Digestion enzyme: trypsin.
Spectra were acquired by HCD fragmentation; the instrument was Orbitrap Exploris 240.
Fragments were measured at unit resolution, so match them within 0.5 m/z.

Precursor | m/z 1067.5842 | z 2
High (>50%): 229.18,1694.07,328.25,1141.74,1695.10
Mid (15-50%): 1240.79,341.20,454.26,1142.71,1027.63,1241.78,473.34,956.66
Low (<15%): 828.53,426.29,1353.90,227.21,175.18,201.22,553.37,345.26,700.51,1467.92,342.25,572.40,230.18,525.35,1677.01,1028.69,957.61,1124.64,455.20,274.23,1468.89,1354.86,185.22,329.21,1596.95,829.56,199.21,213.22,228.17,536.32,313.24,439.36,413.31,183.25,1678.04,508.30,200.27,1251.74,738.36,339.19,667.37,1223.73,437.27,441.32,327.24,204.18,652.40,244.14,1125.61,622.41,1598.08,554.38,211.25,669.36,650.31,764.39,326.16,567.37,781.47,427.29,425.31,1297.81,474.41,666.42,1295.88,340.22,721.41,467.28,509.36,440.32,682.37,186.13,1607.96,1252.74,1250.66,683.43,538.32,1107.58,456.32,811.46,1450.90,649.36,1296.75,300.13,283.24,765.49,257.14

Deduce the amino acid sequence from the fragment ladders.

Since the precursor at m/z 1067.5842 has charge 2+, its neutral mass is 2133.154 Da.

y ions, from the C-terminus, starting at water plus a proton (19.018):
y1 175.18: +156.16 = R
y2 274.23: +99.05 = V
y3 345.26: +71.03 = A
y4 473.34: +128.08 = K/Q
y5 572.40: +99.06 = V
y6 700.51: +128.11 = K/Q
y7 828.53: +128.02 = K/Q
y8 956.66: +128.13 = K/Q
y9 1027.63: +70.97 = A
y10 1141.74: +114.11 = N
y11 1240.79: +99.05 = V
y12 1353.90: +113.11 = L/I
y13 1467.92: +114.02 = N
y14 1596.95: +129.03 = E
y15 1694.07: +97.12 = P
MH+ exceeds the last y ion by 440.09, corresponding to an unassigned stretch

b ladder, read from the N-terminal end, beginning with a proton (1.007):
b2 229.18: +228.17 = tentatively D + L/I, or E + V, or M + P, or N + N, order unknown
b3 328.25: +99.07 = V
b4 441.32: +113.07 = L/I
b5 538.32: +97.00 = P
b6 667.37: +129.05 = E
b7 781.47: +114.10 = N
b(n) 1107.58: +326.11 = a mass that would fit Y + Y

Combined: (228.17 Da)VLPENLVNA(K/Q)(K/Q)(K/Q)V(K/Q)AVR. These steps give only the mass of each gap. L is written for L/I.

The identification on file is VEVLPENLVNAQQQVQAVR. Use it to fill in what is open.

VE accounts for the 228.17 gap (calc. 228.111).
The whole peptide comes to 2133.154 Da, against 2133.154 measured.

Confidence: 99%
Peak identities: [(229.18, "b2+"), (1694.07, "y15+"), (328.25, "b3+"), (1141.74, "y10+"), (1695.10, "y15+ isotope"), (1240.79, "y11+"), (1142.71, "y10+ isotope"), (1027.63, "y9+"), (1241.78, "y11+ isotope"), (473.34, "y4+"), (956.66, "y8+"), (828.53, "y7+"), (1353.90, "y12+"), (175.18, "y1+"), (201.22, "a2+"), (345.26, "y3+"), (700.51, "y6+"), (1467.92, "y13+"), (572.40, "y5+"), (1677.01, "y15-NH3+"), (1028.69, "y9+ isotope"), (957.61, "y8+ isotope"), (1124.64, "y10-NH3+"), (274.23, "y2+"), (1468.89, "y13+ isotope"), (1354.86, "y12+ isotope"), (1596.95, "y14+"), (829.56, "y7+ isotope"), (413.31, "a4+"), (1678.04, "y15-NH3+ isotope"), (667.37, "b6+"), (1223.73, "y11-NH3+"), (441.32, "b4+"), (327.24, "y3-H2O+"), (1125.61, "y10-NH3+ isotope"), (1598.08, "y14+ isotope"), (211.25, "b2-H2O+"), (764.39, "b7-NH3+"), (781.47, "b7+"), (474.41, "y4+ isotope"), (682.37, "y6-H2O+"), (538.32, "b5+"), (1107.58, "b10+"), (811.46, "y7-NH3+"), (1450.90, "y13-NH3+"), (649.36, "b6-H2O+"), (257.14, "y2-NH3+")]